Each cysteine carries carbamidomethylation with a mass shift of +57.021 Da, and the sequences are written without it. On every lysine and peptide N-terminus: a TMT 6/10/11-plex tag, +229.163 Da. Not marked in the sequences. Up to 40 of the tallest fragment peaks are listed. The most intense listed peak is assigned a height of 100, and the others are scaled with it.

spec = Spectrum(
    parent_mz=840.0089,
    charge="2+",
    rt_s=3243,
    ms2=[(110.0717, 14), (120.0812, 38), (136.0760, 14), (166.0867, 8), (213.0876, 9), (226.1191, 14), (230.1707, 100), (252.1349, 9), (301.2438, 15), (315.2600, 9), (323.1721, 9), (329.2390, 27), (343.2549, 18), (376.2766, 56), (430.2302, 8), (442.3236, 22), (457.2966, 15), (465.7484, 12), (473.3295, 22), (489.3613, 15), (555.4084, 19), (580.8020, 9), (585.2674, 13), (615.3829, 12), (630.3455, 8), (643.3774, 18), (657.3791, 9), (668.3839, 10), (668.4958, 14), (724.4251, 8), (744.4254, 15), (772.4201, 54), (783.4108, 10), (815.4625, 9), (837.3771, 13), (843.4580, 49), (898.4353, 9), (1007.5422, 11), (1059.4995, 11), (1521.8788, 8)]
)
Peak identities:
y_1 +K 376.2766
y_3 +EY 668.3839
y_4 +D 783.4108
y_5 +D 898.4353
b_1 +V 329.2390
b_2 +L 442.3236
b_3 +L 555.4084
b_4 +L 668.4958
a_1 301.2438
Imm-Y 136.0760
cleaved tag 230.1707
Peptide call: VLLLIDDEYK
Probability correct: 99%
Elemental formula: C73[13C]8H133N13[15N]2O22
Error: +4.4 ppm
Share of listed intensity explained: 40%
Backbone bonds with an ion: 8 of 9
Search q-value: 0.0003
Protein: ER membrane protein complex subunit 1 (EMC1, Q8N766)
Stretches of unproven order: E8-Y9

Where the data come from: Organism(s): Homo sapiens. Sample details: run type: fraction series; material: synovial tissue; mixed groups: rheumatoid arthritis pools and osteoarthritis pools; extract: high pH reversed-phase peptide fraction. The peptides result from digestion with trypsin. Acquired on Q Exactive with HCD.